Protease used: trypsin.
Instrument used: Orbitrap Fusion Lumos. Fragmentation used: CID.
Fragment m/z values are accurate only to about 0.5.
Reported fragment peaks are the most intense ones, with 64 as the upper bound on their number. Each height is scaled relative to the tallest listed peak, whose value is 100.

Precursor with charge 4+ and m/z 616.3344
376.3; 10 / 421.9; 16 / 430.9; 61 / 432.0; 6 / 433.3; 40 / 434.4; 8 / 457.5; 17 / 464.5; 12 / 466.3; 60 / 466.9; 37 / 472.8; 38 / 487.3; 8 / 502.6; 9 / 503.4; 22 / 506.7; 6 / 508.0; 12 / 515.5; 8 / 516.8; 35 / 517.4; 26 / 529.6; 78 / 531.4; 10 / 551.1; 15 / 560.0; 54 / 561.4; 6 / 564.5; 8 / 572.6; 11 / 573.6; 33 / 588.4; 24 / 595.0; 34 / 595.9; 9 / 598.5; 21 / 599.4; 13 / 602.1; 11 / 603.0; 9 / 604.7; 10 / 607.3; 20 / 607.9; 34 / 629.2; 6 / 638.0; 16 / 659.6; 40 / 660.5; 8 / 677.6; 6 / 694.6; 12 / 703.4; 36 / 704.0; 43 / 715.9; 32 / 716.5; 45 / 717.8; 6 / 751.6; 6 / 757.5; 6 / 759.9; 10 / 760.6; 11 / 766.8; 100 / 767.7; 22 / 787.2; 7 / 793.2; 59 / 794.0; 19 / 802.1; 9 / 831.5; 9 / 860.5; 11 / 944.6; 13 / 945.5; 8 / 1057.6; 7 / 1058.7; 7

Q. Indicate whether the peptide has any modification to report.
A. Yes, it is modified: a TMT 6/10/11-plex tag on the N-terminus and a TMT 6/10/11-plex tag on K19.

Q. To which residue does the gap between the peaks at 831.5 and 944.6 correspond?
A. Gap of 113.1 observed, consistent with residue mass 113.1 for leucine or isoleucine (L/I).

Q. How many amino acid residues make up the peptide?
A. It has 19 residues.

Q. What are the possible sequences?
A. [TMT6plex]-GTSLENLIMEITAPDSQGK[TMT6plex]
Estimated confidence: confident
Could also be: none found

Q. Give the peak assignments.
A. 376.3: y1, 430.9: y6^2, 433.3: y2, 434.4: y2 isotope, 466.3: y7^2, 516.8: y8^2, 561.4: y3, 564.5: y9-H2O^2, 573.6: y9^2, 588.4: b4, 595.0: b9^2, 638.0: y10^2, 659.6: b10^2, 703.4: y11^2, 715.9: b11^2, 757.5: b12-H2O^2, 759.9: y12^2, 766.8: b12^2, 793.2: b13-H2O^2, 802.1: b13^2, 831.5: b6, 860.5: y6, 944.6: b7, 945.5: b7 isotope, 1057.6: b8

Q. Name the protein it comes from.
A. Microtubule-actin cross-linking factor 1, isoforms 1/2/3/4/5 (MACF1, Q9UPN3), residues 4390 to 4408.

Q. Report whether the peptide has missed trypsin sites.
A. Zero missed sites.